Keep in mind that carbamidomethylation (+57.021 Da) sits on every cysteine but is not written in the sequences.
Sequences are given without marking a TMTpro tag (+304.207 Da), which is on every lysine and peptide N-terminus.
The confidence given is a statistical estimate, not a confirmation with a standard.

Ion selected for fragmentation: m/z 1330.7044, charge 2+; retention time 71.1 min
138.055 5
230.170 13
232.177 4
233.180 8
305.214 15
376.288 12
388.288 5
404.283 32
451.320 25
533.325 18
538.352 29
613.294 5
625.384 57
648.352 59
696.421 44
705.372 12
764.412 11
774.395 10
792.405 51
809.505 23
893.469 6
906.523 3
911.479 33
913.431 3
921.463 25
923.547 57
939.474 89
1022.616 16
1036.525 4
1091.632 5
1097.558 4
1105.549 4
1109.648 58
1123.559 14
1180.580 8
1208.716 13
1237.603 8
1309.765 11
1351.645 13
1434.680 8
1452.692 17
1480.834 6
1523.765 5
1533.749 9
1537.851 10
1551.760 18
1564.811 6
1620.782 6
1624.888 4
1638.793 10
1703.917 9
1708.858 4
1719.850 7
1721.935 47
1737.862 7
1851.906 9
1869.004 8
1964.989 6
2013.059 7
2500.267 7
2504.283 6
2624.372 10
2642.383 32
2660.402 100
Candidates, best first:
- VEDGSFPSGGNTVSVNLASSK	almost certain, 99%
Mods: only the fixed ones
Calculated monoisotopic mass: 2659.3950 Da
Error: -0.3 ppm
Explained intensity: 90%
Backbone bonds with an ion: 20 of 20
Taxon: Rattus norvegicus
Measured neutral mass: 2659.394 Da
Order taken from the database: none
Interpreted peaks:
138.055 5 ?
230.170 13 ?
232.177 4 ?
233.180 8 ?
305.214 15 tag ion
376.288 12 a1
388.288 5 ?
404.283 32 b1
451.320 25 y1
533.325 18 b2
538.352 29 y2
613.294 5 ?
625.384 57 y3
648.352 59 b3
696.421 44 y4
705.372 12 b4
764.412 11 a5
774.395 10 b5-H2O
792.405 51 b5
809.505 23 y5
893.469 6 ?
906.523 3 y6-NH3
911.479 33 a6
913.431 3 ?
921.463 25 b6-H2O
923.547 57 y6
939.474 89 b6
1022.616 16 y7
1036.525 4 b7
1091.632 5 y8-H2O
1097.558 4 ?
1105.549 4 b8-H2O
1109.648 58 y8
1123.559 14 b8
1180.580 8 b9
1208.716 13 y9
1237.603 8 b10
1309.765 11 y10
1351.645 13 b11
1434.680 8 b12-H2O
1452.692 17 b12
1480.834 6 y12
1523.765 5 a13
1533.749 9 b13-H2O
1537.851 10 y13
1551.760 18 b13
1564.811 6 ?
1620.782 6 b14-H2O
1624.888 4 y14
1638.793 10 b14
1703.917 9 y15-H2O
1708.858 4 ?
1719.850 7 b15-H2O
1721.935 47 y15
1737.862 7 b15
1851.906 9 b16
1869.004 8 y16
1964.989 6 b17
2013.059 7 y18
2500.267 7 ?
2504.283 6 ?
2624.372 10 ?
2642.383 32 ?
2660.402 100 p

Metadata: Source organism: Rattus norvegicus. Proteins were subjected to digestion with trypsin. Mass spectrometer used: Q Exactive HF.